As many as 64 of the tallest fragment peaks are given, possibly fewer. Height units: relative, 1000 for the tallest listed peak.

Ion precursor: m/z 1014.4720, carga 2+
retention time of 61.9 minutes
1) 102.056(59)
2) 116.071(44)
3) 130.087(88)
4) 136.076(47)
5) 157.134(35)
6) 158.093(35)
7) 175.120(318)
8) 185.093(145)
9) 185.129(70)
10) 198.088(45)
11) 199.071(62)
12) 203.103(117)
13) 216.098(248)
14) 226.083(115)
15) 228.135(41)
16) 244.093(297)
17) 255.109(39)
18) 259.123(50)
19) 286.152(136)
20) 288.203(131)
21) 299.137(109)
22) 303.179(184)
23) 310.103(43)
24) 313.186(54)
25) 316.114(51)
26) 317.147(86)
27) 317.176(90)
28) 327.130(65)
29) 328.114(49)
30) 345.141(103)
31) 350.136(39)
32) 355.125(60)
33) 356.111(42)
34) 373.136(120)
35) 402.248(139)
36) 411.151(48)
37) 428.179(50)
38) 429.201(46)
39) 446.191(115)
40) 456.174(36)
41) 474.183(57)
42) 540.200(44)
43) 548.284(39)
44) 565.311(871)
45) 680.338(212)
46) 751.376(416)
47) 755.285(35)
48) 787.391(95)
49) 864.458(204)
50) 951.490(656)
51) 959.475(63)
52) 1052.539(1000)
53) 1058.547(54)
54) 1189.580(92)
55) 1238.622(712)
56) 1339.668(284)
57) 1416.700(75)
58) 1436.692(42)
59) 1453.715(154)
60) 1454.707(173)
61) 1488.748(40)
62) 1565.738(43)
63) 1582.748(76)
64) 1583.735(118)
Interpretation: TTNEENTWTSLADYVQR (99%)
Modified residues: none
Cleavages seen: 15 of 16
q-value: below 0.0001
Precursor neutral mass: 2026.929 Da
Residues whose order the peaks leave open: none
Assignments: 175.120 (y1) | 303.179 (y2) | 402.248 (y3) | 565.311 (y4) | 680.338 (y5) | 751.376 (y6) | 864.458 (y7) | 951.490 (y8) | 1052.539 (y9) | 1238.622 (y10) | 1339.668 (y11) | 1453.715 (y12) | 1582.748 (y13) | 203.103 (b2) | 317.147 (b3) | 446.191 (b4) | 158.093 (y1-NH3) | 286.152 (y2-NH3) | 548.284 (y4-NH3) | 1436.692 (y12-NH3) | 1565.738 (y13-NH3) | 185.093 (b2-H2O) | 299.137 (b3-H2O) | 428.179 (b4-H2O) | 157.134 (internal-LA-CO) | 185.129 (internal-LA) | 198.088 (internal-TN-H2O) | 216.098 (internal-TN) | 226.083 (internal-NE-H2O) | 228.135 (internal-VQ) | 244.093 (internal-NE) | 327.130 (internal-TNE-H2O) | 345.141 (internal-TNE) | 350.136 (internal-ADY) | 355.125 (internal-NEE-H2O) | 373.136 (internal-NEE) | 474.183 (internal-TNEE) | 102.056 (immonium E) | 136.076 (immonium Y) | 1454.707 (y12 isotope)

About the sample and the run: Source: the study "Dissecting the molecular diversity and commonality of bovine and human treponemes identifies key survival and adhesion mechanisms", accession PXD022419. Conditions of this sample: material: cell pellet. The protease used was trypsin. The instrument was Q Exactive.